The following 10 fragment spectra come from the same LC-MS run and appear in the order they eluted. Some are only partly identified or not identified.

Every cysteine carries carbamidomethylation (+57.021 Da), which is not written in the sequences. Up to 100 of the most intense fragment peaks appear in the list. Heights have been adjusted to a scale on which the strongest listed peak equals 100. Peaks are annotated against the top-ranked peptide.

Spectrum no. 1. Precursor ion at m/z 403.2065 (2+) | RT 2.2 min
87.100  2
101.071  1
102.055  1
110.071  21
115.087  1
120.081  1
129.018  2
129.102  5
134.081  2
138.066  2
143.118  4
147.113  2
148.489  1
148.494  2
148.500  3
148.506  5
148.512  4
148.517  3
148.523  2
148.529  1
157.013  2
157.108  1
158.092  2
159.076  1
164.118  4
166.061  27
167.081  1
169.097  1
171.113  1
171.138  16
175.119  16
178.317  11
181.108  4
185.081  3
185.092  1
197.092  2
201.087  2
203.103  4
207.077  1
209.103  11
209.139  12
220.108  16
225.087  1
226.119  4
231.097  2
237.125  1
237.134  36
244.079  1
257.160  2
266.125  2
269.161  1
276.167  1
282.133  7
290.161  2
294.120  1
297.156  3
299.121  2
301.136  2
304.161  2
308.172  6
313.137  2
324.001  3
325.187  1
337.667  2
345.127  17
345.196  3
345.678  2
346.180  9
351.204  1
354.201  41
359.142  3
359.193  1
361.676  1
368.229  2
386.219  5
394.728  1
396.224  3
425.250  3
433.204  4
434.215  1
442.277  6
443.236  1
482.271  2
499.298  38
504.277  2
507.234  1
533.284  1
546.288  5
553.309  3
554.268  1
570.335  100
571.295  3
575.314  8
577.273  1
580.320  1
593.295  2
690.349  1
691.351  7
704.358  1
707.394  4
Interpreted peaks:
102.055  immonium E
157.108  y1-H2O
158.092  y1-NH3
175.119  y1
203.103  a2
231.097  b2
276.167  y2
504.277  y4
575.314  y5
704.358  y6
Likeliest peptide: TEAEVTR
Chance of being right: 0.90
Likely interfering peptide: VHAGPAVR/2 at m/z 403.74, with b2 237.134, b3 308.172, y4 442.277, y5 499.298, b6 533.284, y6 570.335, y7 707.394

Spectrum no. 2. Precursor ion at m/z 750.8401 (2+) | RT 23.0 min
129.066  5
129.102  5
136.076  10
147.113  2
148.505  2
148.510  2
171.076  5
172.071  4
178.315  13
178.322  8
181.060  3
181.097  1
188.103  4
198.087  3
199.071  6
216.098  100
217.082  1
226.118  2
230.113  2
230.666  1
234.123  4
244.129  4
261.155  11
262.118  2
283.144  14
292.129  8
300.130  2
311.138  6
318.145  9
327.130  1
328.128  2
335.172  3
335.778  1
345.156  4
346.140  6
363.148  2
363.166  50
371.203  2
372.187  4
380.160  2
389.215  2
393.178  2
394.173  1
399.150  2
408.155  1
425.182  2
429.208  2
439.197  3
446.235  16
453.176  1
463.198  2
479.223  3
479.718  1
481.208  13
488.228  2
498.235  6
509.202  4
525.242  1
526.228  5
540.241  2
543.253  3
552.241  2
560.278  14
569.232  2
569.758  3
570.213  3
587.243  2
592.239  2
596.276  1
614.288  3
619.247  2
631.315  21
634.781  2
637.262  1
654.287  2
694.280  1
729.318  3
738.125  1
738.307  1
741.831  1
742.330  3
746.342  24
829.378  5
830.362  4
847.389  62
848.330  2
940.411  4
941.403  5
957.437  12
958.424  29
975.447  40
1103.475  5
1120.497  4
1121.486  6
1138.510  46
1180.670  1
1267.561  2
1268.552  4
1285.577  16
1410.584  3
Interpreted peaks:
129.102  y1-H2O
136.076  immonium Y
147.113  y1
172.071  NG internal
188.103  a2
198.087  b2-H2O
199.071  b2-NH3
216.098  b2
217.082  TD internal
230.113  QT internal
234.123  NF-CO internal
244.129  y2-NH3
261.155  y2
262.118  NF internal
283.144  FY-CO internal
292.129  YQ internal
300.130  NGQ internal
311.138  FY internal
335.172  a3
345.156  b3-H2O
346.140  b3-NH3
363.166  b3
371.203  y3-H2O
372.187  y3-NH3
389.215  y3
393.178  YQT internal
425.182  NFY internal
429.208  y4-NH3
439.197  FYQ internal
446.235  y4
479.223  y9-H2O²⁺
479.718  y9-NH3²⁺
488.228  y9²⁺
498.235  a4
509.202  b4-NH3
526.228  b4
540.241  FYQT internal
543.253  y5-NH3
560.278  y5
569.758  y10²⁺
614.288  y6-NH3
631.315  y6
634.781  y11-NH3²⁺
637.262  b5-NH3
654.287  b5
729.318  y7-NH3
738.307  b6-NH3
741.831  precursor-H2O²⁺
742.330  precursor-NH3²⁺
746.342  y7
829.378  y8-H2O
830.362  y8-NH3
847.389  y8
941.403  b8
957.437  y9-H2O
958.424  y9-NH3
975.447  y9
1120.497  y10-H2O
1121.486  y10-NH3
1138.510  y10
1267.561  y11-H2O
1268.552  y11-NH3
1285.577  y11
Likeliest peptide: TNFYQTDANGQNK
Chance of being right: 0.99

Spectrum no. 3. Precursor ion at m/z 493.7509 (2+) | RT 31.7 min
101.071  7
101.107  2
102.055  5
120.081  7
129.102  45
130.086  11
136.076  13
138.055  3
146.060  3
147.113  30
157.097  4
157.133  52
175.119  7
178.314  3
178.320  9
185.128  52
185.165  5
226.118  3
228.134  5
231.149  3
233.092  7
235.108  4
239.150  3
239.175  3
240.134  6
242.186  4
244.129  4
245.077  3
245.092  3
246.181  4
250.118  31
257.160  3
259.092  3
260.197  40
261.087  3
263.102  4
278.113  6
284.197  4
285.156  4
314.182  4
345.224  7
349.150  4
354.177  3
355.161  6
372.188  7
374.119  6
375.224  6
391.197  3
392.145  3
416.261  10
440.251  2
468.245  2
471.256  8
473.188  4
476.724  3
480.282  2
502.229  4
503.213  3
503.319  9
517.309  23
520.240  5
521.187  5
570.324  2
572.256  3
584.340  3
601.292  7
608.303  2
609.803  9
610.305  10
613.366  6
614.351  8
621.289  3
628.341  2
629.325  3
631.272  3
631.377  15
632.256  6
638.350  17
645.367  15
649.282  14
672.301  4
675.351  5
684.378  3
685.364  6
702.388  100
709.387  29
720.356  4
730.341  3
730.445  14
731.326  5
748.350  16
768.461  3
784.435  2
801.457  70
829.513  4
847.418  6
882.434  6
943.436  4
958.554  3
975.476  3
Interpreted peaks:
101.107  immonium K
120.081  immonium F
129.102  y1-H2O
130.086  y1-NH3
136.076  immonium Y
147.113  y1
246.181  y2
250.118  a2
261.087  b2-NH3
278.113  b2
349.150  b3
480.282  y4
638.350  y6
709.387  y7
Likeliest peptide: NYAGTSFVK
Chance of being right: 0.99
Likely interfering peptide: KFDEEVVQKDIK/3 at m/z 493.27, with y2 260.197, y3 375.224, b3 391.197, y4 503.319, b4 520.240, y5 631.377, b5 649.282, y6 730.445, b6 748.350, y7 829.513, b7 847.418, y8 958.554, b8 975.476

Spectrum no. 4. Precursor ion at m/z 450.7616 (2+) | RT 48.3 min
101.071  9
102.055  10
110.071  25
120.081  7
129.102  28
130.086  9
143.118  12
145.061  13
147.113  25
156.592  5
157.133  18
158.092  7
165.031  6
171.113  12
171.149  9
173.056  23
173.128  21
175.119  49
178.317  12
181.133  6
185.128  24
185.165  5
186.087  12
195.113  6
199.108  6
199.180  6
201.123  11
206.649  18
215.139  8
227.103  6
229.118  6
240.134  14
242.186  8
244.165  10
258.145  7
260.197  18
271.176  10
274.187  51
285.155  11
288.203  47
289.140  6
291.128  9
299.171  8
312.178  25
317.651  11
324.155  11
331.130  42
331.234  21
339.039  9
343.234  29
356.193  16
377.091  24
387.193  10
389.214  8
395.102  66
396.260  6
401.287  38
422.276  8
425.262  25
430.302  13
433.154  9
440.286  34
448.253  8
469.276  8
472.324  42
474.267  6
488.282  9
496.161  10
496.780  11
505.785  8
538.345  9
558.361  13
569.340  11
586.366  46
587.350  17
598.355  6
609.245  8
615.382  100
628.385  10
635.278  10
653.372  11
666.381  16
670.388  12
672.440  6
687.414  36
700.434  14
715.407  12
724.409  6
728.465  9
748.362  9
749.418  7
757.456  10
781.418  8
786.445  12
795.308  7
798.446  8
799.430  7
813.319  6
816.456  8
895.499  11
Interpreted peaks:
101.071  immonium Q
129.102  y1-H2O
130.086  y1-NH3
145.061  a2
147.113  y1
173.056  b2
258.145  a3
260.197  y2
331.234  y3
430.302  y4
558.361  y5
598.355  y6-NH3
615.382  y6
728.465  y7
Likeliest peptide: DGLGQVALK
Chance of being right: 0.50
Alternative assignments: DGLGQVAIK - 0.50
Likely interfering peptide: KLTPPETNALIR/3 at m/z 451.60, with y1 175.119, b2 242.186, y2 288.203, b3 343.234, y3 401.287, b4 440.286, y4 472.324, y5 586.366, b6 666.381, y6 687.414, y7 816.456

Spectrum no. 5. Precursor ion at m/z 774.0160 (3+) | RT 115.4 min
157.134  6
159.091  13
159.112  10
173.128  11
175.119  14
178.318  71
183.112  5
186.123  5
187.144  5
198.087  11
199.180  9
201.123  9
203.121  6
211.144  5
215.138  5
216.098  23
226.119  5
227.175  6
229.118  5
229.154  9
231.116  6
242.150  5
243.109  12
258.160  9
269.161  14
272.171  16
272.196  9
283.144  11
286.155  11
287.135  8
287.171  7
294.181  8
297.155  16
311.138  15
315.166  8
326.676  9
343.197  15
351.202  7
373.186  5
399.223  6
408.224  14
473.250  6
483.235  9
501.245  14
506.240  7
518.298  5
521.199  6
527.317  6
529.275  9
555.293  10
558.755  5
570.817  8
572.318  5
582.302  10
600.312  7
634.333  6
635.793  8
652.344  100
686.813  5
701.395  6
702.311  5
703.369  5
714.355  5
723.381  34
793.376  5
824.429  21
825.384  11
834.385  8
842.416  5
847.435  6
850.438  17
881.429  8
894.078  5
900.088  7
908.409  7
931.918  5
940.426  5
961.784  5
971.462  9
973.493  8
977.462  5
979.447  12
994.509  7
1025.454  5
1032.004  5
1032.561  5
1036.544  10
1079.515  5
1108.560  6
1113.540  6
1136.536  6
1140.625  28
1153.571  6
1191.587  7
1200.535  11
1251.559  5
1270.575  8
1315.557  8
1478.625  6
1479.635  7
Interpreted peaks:
159.091  immonium W
198.087  b3-H2O
216.098  b3
287.171  a4
294.181  y2
297.155  b4-H2O
315.166  b4
326.676  y6²⁺
351.202  y3
373.186  SVW internal
408.224  y4
473.250  a5
483.235  b5-H2O
501.245  b5
506.240  PFGGF internal
521.199  NQYD internal
555.293  y5
572.318  a6
582.302  b6-H2O
600.312  b6
652.344  y6
714.355  b7
723.381  y7
824.429  y8
825.384  b8-NH3
842.416  b8
971.462  y9
1079.515  y11-CH4SO
1136.536  y12-CH4SO
1200.535  y12
1251.559  y13-CH4SO
1315.557  y13
1478.625  y14
1479.635  y14 M+1
Likeliest peptide: AGSVWVNQYDGGDM[Oxidation]TAPFGGFK
Chance of being right: 0.99

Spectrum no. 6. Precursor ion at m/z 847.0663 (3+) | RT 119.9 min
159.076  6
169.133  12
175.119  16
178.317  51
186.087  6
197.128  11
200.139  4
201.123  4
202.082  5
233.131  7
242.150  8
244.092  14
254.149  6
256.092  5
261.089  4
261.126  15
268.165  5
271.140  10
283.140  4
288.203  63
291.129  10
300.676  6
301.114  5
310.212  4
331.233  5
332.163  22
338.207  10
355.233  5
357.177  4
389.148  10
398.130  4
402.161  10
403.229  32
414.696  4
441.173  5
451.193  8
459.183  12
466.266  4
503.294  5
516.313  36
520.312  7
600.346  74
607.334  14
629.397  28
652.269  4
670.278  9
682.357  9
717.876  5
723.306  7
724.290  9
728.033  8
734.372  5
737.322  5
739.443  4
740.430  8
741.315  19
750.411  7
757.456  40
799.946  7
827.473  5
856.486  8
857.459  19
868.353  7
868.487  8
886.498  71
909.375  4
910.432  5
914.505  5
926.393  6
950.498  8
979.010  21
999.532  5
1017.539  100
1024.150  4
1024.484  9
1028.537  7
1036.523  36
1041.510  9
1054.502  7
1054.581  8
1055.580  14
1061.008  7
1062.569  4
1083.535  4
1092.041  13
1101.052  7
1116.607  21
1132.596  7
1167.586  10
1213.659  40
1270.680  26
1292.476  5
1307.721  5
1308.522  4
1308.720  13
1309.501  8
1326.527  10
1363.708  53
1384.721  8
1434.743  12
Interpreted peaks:
159.076  b2
169.133  PV-CO internal
175.119  y1
186.087  QG internal
197.128  PV internal
242.150  QI internal
244.092  DQ internal
254.149  GPV internal
256.092  b3-H2O
261.089  ME internal
283.140  QGP internal
288.203  y2
301.114  DQG internal
355.233  QIL internal
389.148  MEQ internal
402.161  b4
403.229  y3
441.173  b5-H2O
459.183  b5
516.313  y4
607.334  y10²⁺
629.397  y5
652.269  b7-H2O
670.278  b7
723.306  b8-H2O
724.290  b8-NH3
739.443  y6-H2O
740.430  y6-NH3
741.315  b8
757.456  y6
868.487  y7-H2O
886.498  y7
909.375  b10-NH3
926.393  b10
999.532  y8-H2O
1017.539  y8
1061.008  y20-NH3²⁺
1116.607  y9
1213.659  y10
1270.680  y11
1308.522  b14-H2O
1309.501  b14-NH3
1326.527  b14
1384.721  y12
Likeliest peptide: ASDQGPNAGQNDNGPVMEQILDLR
Chance of being right: 0.99

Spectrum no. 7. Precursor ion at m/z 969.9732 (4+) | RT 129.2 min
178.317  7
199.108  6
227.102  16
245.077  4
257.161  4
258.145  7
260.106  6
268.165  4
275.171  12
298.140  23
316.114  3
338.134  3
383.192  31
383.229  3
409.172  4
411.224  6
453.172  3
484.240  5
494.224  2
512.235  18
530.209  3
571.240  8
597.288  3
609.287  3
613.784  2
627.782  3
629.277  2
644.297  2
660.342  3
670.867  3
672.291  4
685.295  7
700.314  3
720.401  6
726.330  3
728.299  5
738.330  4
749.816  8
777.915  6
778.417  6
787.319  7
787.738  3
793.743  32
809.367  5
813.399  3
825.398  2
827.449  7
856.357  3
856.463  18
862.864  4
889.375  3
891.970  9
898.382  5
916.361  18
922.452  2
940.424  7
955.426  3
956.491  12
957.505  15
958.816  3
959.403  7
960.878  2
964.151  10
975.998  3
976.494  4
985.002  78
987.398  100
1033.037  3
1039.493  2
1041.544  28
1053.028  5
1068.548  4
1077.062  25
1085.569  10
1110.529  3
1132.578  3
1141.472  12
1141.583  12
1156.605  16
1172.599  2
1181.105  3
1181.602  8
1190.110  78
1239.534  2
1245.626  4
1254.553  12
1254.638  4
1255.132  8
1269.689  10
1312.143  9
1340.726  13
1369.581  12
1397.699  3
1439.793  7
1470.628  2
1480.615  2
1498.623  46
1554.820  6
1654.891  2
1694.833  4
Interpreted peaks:
199.108  TP internal
227.102  EP internal
245.077  DE internal
257.161  y2-H2O
258.145  y2-NH3
260.106  b2
268.165  PGL internal
275.171  y2
298.140  EAP internal
316.114  DEA internal
383.192  PGLD internal
411.224  PEAL internal
453.172  HDEA internal
512.235  PGLDE internal
571.240  b10²⁺
597.288  PEALGE internal
609.287  PGLDEP internal
627.782  b11²⁺
644.297  a5
660.342  y5
670.867  y12²⁺
672.291  b5
685.295  b12²⁺
720.401  y13²⁺
749.816  b13²⁺
777.915  y14²⁺
778.417  y14²⁺ M+1
787.319  b6
793.743  y22³⁺
827.449  y15²⁺
856.463  y7
862.864  b15²⁺
889.375  b16-H2O²⁺
891.970  y16²⁺
898.382  b16²⁺
916.361  b7
956.491  y17²⁺
957.505  y8
959.403  a8
964.151  y27³⁺
975.998  y18-H2O²⁺
976.494  y18-NH3²⁺
985.002  y18²⁺
987.398  b8
1033.037  y19-NH3²⁺
1041.544  y19²⁺
1068.548  y9-NH3
1077.062  y20²⁺
1085.569  y9
1132.578  y21-H2O²⁺
1141.472  b10
1141.583  y21²⁺
1156.605  y10
1181.105  y22-H2O²⁺
1181.602  y22-NH3²⁺
1190.110  y22²⁺
1245.626  y23-H2O²⁺
1254.553  b11
1254.638  y23²⁺
1255.132  y23²⁺ M+1
1269.689  y11
1312.143  y24²⁺
1340.726  y12
1369.581  b12
1439.793  y13
1470.628  a13
1480.615  b13-H2O
1498.623  b13
1554.820  y14
Likeliest peptide: MQFQHDEAPGLDEPEALGEEVDVALAQTPVRNDQK
Chance of being right: 0.90

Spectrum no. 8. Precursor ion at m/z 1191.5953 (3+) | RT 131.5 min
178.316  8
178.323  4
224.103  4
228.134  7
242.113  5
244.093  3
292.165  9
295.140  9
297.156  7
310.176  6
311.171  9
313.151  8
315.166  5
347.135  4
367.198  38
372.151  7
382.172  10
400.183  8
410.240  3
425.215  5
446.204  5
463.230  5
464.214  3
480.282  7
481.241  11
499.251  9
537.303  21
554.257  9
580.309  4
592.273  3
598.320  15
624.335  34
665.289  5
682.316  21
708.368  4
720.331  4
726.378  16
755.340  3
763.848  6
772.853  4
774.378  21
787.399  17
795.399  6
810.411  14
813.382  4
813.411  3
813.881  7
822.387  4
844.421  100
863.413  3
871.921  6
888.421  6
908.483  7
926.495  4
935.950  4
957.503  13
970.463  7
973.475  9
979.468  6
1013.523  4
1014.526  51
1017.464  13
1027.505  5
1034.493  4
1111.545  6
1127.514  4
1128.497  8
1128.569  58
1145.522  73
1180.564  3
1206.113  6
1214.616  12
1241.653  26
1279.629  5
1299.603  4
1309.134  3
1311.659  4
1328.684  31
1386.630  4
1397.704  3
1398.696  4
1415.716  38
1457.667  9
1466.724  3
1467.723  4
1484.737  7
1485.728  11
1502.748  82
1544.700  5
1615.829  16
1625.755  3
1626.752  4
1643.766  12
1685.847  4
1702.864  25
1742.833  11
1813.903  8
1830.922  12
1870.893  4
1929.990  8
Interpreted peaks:
224.103  PGS-H2O internal
228.134  VQ internal
242.113  PGS internal
244.093  NE internal
292.165  y2-H2O
297.156  VQS-H2O internal
310.176  y2
311.171  PNV internal
313.151  PGSA internal
315.166  VQS internal
367.198  y3
372.151  NEQ internal
400.183  PGSAS internal
425.215  PNVN internal
446.204  b4-H2O
464.214  b4
480.282  y4
499.251  y10-NH3²⁺
537.303  y5
554.257  PNVNE internal
624.335  y6
682.316  PNVNEQ internal
708.368  y14²⁺
720.331  b14-H2O²⁺
763.848  b15-H2O²⁺
772.853  b15²⁺
774.378  b7
787.399  y7
813.382  b16-H2O²⁺
813.881  b16-NH3²⁺
822.387  b16²⁺
844.421  y8
863.413  b17-NH3²⁺
871.921  b17²⁺
888.421  b8
935.950  b18²⁺
957.503  y9
970.463  b19-H2O²⁺
979.468  b19²⁺
1014.526  y10
1017.464  b9
1111.545  y11-NH3
1127.514  b10-H2O
1128.497  b10-NH3
1128.569  y11
1145.522  b10
1206.113  y25-NH3²⁺
1214.616  y25²⁺
1241.653  y12
1299.603  b12
1311.659  y13-NH3
1328.684  y13
1386.630  b13
1397.704  y14-H2O
1398.696  y14-NH3
1415.716  y14
1457.667  b14
1484.737  y15-H2O
1485.728  y15-NH3
1502.748  y15
1544.700  b15
1615.829  y16
1625.755  b16-H2O
1626.752  b16-NH3
1643.766  b16
1685.847  y17-NH3
1702.864  y17
1742.833  b17
1813.903  y18-NH3
1830.922  y18
1870.893  b18
1929.990  y19
Likeliest peptide: GDYKPNVNEQPGSASVVQSISSSLNGIGYSGIGYK
Chance of being right: 0.99

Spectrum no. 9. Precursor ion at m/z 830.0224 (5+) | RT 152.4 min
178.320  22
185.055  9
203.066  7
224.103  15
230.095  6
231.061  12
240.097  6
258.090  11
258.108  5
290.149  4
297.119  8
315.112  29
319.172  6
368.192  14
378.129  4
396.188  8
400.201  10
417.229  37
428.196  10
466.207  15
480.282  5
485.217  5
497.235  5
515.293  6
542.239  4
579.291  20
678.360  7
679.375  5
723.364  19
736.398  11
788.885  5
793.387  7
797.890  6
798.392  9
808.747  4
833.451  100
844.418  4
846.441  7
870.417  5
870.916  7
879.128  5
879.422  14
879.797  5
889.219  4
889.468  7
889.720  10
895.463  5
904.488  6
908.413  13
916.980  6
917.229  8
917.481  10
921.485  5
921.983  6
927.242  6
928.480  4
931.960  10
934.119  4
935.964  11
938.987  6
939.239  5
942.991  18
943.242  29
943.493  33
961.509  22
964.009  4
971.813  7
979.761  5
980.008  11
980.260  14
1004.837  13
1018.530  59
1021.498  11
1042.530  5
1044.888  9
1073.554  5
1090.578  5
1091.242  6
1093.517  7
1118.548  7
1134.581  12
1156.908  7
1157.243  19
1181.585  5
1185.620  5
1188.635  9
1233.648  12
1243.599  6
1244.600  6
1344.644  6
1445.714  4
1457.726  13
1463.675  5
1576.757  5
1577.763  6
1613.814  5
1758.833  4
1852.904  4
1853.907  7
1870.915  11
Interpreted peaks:
203.066  a2
231.061  b2
290.149  y5²⁺
319.172  y3
378.129  b3
466.207  y4
515.293  y5-CH4SO
579.291  y5
678.360  y6
793.387  y7
844.418  y8-CH4SO
908.413  y8
931.960  b17²⁺
934.119  b25³⁺
971.813  b26³⁺
1004.837  b27³⁺
1021.498  y9
1042.530  b28³⁺
1044.888  y28³⁺
1090.578  y29³⁺
1118.548  b20²⁺
1134.581  y10
1156.908  b31³⁺
1157.243  b31³⁺ M+1
1233.648  y11
Likeliest peptide: DDFSQNGLHPQVRPSALPFEIEGQHLVLIDDVLM[Oxidation]SGR
Chance of being right: 0.90

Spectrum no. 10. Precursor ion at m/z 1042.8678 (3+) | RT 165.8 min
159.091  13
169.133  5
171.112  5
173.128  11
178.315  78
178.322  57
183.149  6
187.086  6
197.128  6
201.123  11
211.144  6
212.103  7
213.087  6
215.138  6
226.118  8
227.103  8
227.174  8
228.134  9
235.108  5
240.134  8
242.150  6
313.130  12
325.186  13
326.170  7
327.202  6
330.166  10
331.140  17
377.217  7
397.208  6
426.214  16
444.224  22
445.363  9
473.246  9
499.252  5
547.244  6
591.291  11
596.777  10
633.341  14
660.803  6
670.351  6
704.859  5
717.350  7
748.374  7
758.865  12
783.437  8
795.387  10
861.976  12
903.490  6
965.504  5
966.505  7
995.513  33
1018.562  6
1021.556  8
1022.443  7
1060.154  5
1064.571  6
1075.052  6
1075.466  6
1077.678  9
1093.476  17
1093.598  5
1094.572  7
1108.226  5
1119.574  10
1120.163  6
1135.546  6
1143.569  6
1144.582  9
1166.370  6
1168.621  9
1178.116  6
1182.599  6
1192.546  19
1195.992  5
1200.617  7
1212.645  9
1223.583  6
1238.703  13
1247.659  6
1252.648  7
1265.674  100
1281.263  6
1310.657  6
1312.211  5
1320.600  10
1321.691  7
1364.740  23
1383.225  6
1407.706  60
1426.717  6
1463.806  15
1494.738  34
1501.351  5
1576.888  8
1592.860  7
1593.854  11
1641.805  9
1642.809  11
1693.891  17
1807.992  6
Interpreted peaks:
173.128  a2
201.123  b2
240.134  b3-H2O
242.150  AAV internal
330.166  TEV internal
633.341  y10²⁺
795.387  y6
1021.556  y8
1022.443  b10
1075.466  b11-H2O
1093.476  b11
1168.621  y9
1192.546  b12
1247.659  y10-H2O
1252.648  y22-NH3²⁺
1265.674  y10
1320.600  b13
1364.740  y11
1426.717  y25-NH3²⁺
1463.806  y12
1592.860  y13
1593.854  y13 M+1
1693.891  y14
Likeliest peptide: VTGFSNSEEAAVQLTEVVPFLIEDEFKK
Chance of being right: 0.90

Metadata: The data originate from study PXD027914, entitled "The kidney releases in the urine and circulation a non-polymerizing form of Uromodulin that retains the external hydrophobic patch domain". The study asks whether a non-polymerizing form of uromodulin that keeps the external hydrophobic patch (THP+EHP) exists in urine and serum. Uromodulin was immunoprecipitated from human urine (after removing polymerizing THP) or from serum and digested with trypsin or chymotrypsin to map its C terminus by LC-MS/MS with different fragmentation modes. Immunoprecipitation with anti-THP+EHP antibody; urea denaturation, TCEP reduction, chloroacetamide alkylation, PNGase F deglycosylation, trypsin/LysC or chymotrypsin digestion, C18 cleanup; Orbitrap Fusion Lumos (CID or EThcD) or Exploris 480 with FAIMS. Sample conditions: organism: Homo sapiens; method: Orbitrap Fusion Lumos, trypsin digest, EThcD. Peptides were produced with trypsin as the protease. For these spectra the fragmentation method was HCD.